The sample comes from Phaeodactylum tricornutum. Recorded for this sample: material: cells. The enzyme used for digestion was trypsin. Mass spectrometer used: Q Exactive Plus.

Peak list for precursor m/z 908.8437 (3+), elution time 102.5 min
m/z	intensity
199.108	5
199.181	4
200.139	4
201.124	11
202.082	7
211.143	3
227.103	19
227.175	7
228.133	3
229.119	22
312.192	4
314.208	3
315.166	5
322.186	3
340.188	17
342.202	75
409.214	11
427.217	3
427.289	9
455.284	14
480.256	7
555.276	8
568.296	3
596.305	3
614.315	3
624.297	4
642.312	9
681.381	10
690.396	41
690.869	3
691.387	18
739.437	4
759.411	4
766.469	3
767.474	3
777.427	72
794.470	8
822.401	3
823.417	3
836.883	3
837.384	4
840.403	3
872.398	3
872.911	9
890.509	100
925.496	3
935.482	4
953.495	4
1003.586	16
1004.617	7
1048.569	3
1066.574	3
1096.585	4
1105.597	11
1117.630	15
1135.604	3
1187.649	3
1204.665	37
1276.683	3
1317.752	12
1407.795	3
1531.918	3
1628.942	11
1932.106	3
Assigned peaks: 322.186 y2 +FR, 409.214 y3 +S, 480.256 y4 +A, 690.396 y6 +PI, 777.427 y7 +S, 890.509 y8 +L, 1003.586 y9 +I, 1117.630 y10 +N, 1204.665 y11 +S, 1317.752 y12 +L, 1628.942 y15 +PTI, 1135.604 y21^2+, 229.119 b2 +ID, 342.202 b3 +L, 455.284 b4 +L, 681.381 b6 +PE, 794.470 b7 +I, 1096.585 b10 +SQS, 1407.795 b13 +PTI, 759.411 y7-18, 1187.649 y11-17, 1276.683 b12-18, 201.124 a2, 314.208 a3, 427.289 a4, 766.469 a7, 199.108 PT internal, 199.181 LL-28 internal, 200.139 NI-28 internal, 202.082 SN internal, 211.143 LP internal, 227.103 PE internal, 227.175 LL internal, 228.133 NI internal, 312.192 PTI internal, 315.166 LSN internal, 340.188 LPE internal, 427.217 PEIS internal, 555.276 PEISQ internal, 642.312 PEISQS internal
Ranked matches:
1. IDLLPEISQSPTILSNILSPIASFR (prob. 99%)
Molecular formula: C124H206N30O38
Mass error: -0.6 ppm
Share of listed intensity explained: 84%
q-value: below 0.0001
Species: Phaeodactylum tricornutum